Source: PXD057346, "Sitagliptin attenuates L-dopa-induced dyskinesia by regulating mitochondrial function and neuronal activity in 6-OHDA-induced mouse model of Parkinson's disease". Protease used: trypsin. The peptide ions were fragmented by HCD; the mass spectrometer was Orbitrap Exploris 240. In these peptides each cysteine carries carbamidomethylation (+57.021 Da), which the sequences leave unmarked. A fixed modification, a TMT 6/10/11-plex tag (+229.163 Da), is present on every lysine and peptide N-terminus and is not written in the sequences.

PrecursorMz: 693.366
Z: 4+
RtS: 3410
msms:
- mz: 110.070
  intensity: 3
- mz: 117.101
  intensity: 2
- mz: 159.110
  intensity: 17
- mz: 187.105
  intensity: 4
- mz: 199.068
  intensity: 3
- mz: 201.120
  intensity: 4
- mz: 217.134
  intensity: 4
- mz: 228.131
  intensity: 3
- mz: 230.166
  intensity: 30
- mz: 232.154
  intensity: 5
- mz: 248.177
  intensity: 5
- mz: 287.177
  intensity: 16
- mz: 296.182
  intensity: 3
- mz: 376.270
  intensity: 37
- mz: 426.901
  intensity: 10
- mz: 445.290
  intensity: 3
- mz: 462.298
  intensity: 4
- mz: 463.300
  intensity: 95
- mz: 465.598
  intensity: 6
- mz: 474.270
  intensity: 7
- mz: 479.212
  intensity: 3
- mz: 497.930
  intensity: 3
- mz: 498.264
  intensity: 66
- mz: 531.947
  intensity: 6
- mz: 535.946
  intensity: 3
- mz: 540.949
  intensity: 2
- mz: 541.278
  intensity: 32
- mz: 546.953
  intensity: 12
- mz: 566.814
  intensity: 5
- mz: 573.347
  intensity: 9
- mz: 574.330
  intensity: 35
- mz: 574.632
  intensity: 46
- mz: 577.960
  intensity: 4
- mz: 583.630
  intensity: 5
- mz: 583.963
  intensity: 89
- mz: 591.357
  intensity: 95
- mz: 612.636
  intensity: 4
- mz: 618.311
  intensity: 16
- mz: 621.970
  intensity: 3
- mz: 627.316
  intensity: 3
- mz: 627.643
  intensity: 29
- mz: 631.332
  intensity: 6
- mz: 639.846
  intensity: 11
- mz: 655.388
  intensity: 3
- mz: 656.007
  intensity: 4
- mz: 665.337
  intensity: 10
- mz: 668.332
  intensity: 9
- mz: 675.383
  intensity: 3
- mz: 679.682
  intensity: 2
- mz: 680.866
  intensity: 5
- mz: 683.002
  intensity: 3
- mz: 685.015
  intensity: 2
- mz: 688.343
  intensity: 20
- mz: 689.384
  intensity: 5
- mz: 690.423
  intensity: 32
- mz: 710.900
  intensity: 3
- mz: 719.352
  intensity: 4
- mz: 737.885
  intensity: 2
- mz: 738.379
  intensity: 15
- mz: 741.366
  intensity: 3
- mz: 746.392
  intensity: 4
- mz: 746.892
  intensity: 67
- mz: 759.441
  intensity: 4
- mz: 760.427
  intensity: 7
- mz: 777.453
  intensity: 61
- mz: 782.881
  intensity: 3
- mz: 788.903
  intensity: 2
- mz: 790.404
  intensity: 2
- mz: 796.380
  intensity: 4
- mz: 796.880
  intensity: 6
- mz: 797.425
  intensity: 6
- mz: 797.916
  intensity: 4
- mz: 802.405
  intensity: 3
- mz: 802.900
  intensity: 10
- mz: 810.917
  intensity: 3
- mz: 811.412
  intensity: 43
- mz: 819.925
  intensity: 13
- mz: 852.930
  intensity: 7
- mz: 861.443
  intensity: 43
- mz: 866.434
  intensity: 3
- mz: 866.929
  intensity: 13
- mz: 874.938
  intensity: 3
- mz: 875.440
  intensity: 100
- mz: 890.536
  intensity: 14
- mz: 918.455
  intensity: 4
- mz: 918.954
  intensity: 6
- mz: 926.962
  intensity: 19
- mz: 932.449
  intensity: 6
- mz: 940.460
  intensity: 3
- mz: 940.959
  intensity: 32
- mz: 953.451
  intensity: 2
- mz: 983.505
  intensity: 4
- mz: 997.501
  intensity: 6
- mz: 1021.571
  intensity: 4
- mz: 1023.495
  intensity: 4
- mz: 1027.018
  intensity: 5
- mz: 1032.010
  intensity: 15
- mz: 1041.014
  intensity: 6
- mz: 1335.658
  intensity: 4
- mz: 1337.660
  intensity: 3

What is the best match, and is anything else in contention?
- GRMSMKEVDEQMLSVQSK - secure

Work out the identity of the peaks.
mz,ion
159.110,SV-CO internal
187.105,SV internal
201.120,LS internal
228.131,VQ internal
230.166,cleaved tag
232.154,y2++
287.177,y3-H2O++
296.182,y3++
376.270,y1
426.901,b7+++
445.290,y2-H2O
463.300,y2
498.264,b9+++
541.278,b10+++
566.814,b6-NH3++
573.347,y3-H2O
574.330,b3
583.963,b11+++
591.357,y3
627.643,b12+++
631.332,b7-NH3++
639.846,b7++
665.337,b13+++
680.866,b8-NH3++
688.343,y10-H2O++
689.384,b8++
690.423,y4
737.885,b9-H2O++
738.379,b9-NH3++
746.892,b9++
759.441,y5-H2O
760.427,y5-NH3
777.453,y5
802.405,b10-H2O++
802.900,b10-NH3++
811.412,b10++
866.434,b11-H2O++
866.929,b11-NH3++
875.440,b11++
890.536,y6
932.449,b12-NH3++
940.959,b12++
997.501,b13++
1021.571,y7
1032.010,b14-H2O++
1041.014,b14++

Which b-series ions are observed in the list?
b3, b7, b8, b9, b10, b11, b12, b13 and b14.

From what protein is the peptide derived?
Tubulin beta-4A chain (Tubb4a, Q9D6F9), residues 319 to 336.